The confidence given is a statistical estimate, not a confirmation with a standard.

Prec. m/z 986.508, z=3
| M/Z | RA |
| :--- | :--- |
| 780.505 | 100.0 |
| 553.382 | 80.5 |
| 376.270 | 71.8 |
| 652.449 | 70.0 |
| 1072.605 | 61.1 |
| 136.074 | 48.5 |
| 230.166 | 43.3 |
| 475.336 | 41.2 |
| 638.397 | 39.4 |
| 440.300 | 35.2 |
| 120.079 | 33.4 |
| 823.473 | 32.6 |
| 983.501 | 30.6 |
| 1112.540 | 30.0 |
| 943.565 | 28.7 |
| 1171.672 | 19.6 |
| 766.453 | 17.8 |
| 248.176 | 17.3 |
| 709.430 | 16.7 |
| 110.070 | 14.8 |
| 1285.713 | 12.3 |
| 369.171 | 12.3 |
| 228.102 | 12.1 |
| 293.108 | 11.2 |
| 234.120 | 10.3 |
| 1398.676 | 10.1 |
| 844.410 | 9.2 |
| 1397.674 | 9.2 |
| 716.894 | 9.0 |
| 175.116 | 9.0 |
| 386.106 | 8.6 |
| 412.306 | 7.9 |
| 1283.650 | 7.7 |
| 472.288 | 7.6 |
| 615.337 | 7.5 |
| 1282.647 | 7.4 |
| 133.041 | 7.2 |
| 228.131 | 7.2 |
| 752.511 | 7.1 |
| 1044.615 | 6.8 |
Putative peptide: [TMT6plex]-PLIVQYEVNFQNGIEC[Carbamidomethyl]GGAYVK[TMT6plex] isolated at M+1
Est. probability: 0.90
Mods: a TMT 6/10/11-plex tag on the N-terminus, carbamidomethylation on C16 and a TMT 6/10/11-plex tag on K22 | Monoisotopic mass: 2955.5570 Da | Share of listed intensity explained: 86% | Neutral mass: 2956.502 Da (M+1 peak)
Fragment assignments: 120.079 Imm-F | 133.041 Imm-C(cam) | 136.074 Imm-Y | 228.131 int VQ | 230.166 cleaved tag | 293.108 int YE | 376.270 y1 | 412.306 a2 | 440.300 b2 | 475.336 y2 | 553.382 b3 | 638.397 y3 | 652.449 b4 | 709.430 y4 | 752.511 a5 | 766.453 y5 | 780.505 b5 | 823.473 y6 | 943.565 b6 | 983.501 y7 | 1044.615 a7 | 1072.605 b7 | 1112.540 y8 | 1171.672 b8 | 1282.647 y10 | 1283.650 y10 13C | 1285.713 b9

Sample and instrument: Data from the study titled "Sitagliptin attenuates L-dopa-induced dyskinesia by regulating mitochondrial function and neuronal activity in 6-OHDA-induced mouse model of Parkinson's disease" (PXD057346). Derived from Mus musculus. Experimental condition: run type: fraction series; material: striatum; mixed conditions: vehicle + L-dopa and sitagliptin + L-dopa; fraction: fraction 07. Digestion enzyme: trypsin. For these measurements the instrument was Orbitrap Exploris 240 and fragmentation was done by HCD.